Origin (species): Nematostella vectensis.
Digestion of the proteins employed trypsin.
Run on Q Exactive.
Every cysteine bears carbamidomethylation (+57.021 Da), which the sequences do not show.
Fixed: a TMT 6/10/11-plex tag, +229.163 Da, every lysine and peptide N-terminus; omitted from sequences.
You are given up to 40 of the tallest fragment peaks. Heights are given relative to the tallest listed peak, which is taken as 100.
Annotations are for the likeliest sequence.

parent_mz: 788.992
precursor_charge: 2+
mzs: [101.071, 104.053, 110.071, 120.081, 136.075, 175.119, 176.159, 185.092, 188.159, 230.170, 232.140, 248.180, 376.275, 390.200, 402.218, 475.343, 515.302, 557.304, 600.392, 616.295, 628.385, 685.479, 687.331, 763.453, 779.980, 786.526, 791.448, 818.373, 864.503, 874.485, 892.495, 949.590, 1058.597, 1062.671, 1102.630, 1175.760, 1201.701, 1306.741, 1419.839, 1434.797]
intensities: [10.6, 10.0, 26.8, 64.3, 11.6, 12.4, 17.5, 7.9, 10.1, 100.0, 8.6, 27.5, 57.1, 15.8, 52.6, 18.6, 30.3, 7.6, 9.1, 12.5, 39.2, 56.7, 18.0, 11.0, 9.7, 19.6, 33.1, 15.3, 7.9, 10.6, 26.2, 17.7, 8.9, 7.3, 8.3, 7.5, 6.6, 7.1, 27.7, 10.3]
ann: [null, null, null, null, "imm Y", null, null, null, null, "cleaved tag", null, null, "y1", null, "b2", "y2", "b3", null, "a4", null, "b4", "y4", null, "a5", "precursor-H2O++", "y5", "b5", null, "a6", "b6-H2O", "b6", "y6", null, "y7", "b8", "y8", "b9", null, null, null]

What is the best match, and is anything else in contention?
GDLLYTPIVK, very high, 99%

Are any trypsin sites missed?
There are none.